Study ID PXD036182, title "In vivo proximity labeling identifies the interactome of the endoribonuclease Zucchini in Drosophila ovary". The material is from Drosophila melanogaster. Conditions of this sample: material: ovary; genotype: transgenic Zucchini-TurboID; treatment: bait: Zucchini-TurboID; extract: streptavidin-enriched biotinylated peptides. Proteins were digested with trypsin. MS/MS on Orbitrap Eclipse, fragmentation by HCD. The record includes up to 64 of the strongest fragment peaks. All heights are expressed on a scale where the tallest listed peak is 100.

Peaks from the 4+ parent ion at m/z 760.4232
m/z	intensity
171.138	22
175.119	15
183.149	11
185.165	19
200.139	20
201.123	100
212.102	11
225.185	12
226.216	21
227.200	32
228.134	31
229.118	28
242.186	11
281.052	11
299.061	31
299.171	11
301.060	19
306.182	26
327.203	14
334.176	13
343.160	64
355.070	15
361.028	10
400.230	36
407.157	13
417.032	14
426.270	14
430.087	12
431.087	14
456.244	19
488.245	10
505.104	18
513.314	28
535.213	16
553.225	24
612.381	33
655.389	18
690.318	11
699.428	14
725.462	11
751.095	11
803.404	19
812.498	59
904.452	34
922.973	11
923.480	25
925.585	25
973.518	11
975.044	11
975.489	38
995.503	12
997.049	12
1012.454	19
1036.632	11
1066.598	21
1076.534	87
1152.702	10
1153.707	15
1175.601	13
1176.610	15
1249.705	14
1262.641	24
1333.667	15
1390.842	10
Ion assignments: 201.123 (a2), 1076.534 (y9), 343.160 (b3), 975.489 (y8), 904.452 (y7), 229.118 (b2), 1262.641 (y11), 803.404 (y6), 456.244 (b4), 1176.610 (y10 iso1), 1333.667 (y12), 426.270 (SPLK internal), 327.203 (NLV internal), 1175.601 (y10), 690.318 (y5), 488.245 (y8 2+)
Possible identities:
1. DINLVAISPLKIVDITASVTATLNEHYK | 0.90
Modified residues: none; Elemental formula: C137H228N34O43; Calculated mass: 3037.6700 Da; Bond coverage: 11 of 27; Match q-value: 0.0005; Organism: Drosophila melanogaster; Precursor neutral mass: 3037.664 Da; Stretches of unproven order: D1-I2, V5-T16, N24-K28